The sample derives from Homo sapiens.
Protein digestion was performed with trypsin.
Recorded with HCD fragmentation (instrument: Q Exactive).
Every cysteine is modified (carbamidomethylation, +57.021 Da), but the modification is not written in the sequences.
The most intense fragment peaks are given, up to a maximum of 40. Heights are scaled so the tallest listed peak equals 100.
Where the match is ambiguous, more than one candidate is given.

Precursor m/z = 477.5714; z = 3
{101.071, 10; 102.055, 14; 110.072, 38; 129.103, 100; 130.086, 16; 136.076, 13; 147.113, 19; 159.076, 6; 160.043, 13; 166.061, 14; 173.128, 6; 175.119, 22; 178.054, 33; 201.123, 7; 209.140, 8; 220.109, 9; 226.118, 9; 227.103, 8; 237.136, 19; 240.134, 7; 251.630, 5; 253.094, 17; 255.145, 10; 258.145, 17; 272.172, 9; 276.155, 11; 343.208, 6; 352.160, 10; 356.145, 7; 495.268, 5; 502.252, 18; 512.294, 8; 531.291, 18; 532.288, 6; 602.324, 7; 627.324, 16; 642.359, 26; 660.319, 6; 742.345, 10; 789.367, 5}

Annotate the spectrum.
y1: 175.119
y2: 272.172
y3: 343.208
y5: 531.291
y6: 602.324
b6: 627.324
b7: 742.345
y2-NH3: 255.145
b5-H2O: 495.268

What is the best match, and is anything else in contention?
IRDAGNDSASTAPR
P(correct): 0.99

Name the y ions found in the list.
y1, y2, y3, y5 and y6.

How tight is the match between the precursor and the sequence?
Calculated m/z: 477.5709; error: +1.0 ppm.

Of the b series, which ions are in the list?
b6 and b7.

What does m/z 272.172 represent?
Peak at m/z 272.172, assigned y2: the last 2 residues (PR), charge 1+.